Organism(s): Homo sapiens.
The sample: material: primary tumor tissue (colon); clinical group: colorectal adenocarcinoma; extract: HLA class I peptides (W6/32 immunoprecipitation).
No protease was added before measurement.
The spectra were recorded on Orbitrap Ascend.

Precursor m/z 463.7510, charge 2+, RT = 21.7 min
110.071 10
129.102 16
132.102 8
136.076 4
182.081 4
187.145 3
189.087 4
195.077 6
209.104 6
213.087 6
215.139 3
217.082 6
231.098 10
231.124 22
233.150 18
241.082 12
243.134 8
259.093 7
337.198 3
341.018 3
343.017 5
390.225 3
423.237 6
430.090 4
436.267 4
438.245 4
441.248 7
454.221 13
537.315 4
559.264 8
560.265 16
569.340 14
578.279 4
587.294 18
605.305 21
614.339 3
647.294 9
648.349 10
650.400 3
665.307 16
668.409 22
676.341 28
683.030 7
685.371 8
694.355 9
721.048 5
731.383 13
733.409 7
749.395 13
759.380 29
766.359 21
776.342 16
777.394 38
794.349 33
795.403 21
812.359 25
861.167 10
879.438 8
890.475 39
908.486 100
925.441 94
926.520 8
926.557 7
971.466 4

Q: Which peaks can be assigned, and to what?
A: y1 +L (132.102), y2 +T (233.150), y4 +HA (441.248), y5 +K (569.340), y6 +V (668.409), b2 +EE (259.093), b6 (694.355), b7 +T (795.403), y2-H2O (215.139), y4-H2O (423.237), y6-H2O (650.400), y7-H2O²⁺ (390.225), b2-H2O (241.082), b5-H2O (605.305), b6-H2O (676.341), b7-H2O (777.394), a2 (231.098), int(KHA) (337.198), int(VKHA) (436.267), int(KHAT) (438.245), Imm-H (110.071)

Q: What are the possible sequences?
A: EEVKHATL, probability 99%

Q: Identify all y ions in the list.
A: y1, y2, y4, y5 and y6.

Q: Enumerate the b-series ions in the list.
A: b2, b6 and b7.

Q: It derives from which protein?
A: Sushi, nidogen and EGF-like domain-containing protein 1 (SNED1, Q8TER0), residues 702 to 709.